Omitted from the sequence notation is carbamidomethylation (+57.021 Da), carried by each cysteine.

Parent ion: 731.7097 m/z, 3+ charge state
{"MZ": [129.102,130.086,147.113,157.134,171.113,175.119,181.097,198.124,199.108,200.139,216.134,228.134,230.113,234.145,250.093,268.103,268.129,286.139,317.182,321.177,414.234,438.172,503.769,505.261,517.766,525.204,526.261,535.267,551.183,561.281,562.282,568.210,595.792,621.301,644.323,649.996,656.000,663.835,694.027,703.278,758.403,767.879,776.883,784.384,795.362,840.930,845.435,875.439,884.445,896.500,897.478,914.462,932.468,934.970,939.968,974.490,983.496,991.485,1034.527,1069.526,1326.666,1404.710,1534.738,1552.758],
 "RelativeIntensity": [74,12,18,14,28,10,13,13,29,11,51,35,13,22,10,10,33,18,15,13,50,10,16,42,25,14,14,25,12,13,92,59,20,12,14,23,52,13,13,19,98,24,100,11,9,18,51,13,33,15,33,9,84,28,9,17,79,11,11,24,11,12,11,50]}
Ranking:
1. [Carbamyl]-ALPTSKPEGSLHSSPVGPSSSK (99%)
Elemental formula: C93H153N27O34
Measured neutral mass: 2192.107 Da
Residues the ladder does not order: A1-L2, P7-E8, G9-L11, P15-V16, P18-S19
Annotated peaks:
129.102,y1-H2O
130.086,y1-NH3
147.113,y1
171.113,int. PT-CO
181.097,int. PT-H2O
199.108,int. PT
200.139,a2
216.134,y2-H2O
228.134,b2
234.145,y2
268.129,int. PTS-H2O
286.139,int. PTS
317.182,int. TSK
321.177,y3
414.234,int. PTSK
505.261,y5
526.261,y11-H2O^2
535.267,y11^2
562.282,y6
621.301,int. PEGSLH
644.323,y7-NH3
656.000,y20^3
663.835,y14^2
758.403,y8
767.879,y16-H2O^2
776.883,y16^2
840.930,y17^2
845.435,y9
875.439,y18-H2O^2
884.445,y18^2
914.462,y10-H2O
932.468,y10
934.970,y19^2
974.490,y20-H2O^2
983.496,y20^2
1069.526,y11
1326.666,y14
1534.738,y16-H2O
1552.758,y16

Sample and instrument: The sample analysed here came from Homo sapiens. Recorded for this sample: clinical group: histologically normal; time: fetal; material: testis; extract: basic reversed-phase peptide fractionation; method: basic reversed-phase fractionation, LTQ Orbitrap Elite; fraction: 19. Cleavage enzyme: trypsin. Fragmentation = HCD.